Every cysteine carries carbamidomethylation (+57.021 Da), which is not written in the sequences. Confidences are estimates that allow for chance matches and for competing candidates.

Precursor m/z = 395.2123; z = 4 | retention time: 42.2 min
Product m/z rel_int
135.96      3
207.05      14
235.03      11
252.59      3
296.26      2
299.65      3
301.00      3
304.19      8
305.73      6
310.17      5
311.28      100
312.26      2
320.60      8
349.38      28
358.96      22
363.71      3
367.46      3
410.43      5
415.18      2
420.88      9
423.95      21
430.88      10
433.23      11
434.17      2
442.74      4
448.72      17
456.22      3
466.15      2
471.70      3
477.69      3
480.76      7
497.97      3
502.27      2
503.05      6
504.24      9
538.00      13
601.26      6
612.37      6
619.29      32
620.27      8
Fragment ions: 619.29 (y(5)+); 358.96 (b(10)+++ or y(9)+++); 423.95 (b(8)++); 448.72 (y(12)+++); 207.05 (a(2)+); 538.00 (b(10)++); 235.03 (b(2)+); 433.23 (y(3)+); 504.24 (y(4)+); 320.60 (b(9)+++); 304.19 (y(2)+); 620.27 (y(5)+ isotope); 601.26 (y(5)-H2O+); 310.17 (y(5)++)
Rank 1: AYAKAKNVIDAERE (0.99)
PTMs: none
Calculated monoisotopic mass: 1576.8209 Da
Bonds covered: 6 of 13
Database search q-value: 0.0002
Taxon: Schizosaccharomyces pombe

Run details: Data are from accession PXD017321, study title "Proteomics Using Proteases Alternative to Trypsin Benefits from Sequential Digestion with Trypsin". Species sampled: Schizosaccharomyces pombe OY26. Conditions of this sample: strain: oy26; material: whole cell lysate; extract: in-gel digest with GluC. The protein sample was treated with Glu-C for digestion. Spectra from LTQ Orbitrap Elite, fragmentation method CID. MS2 resolution: low (0.5 m/z tolerance).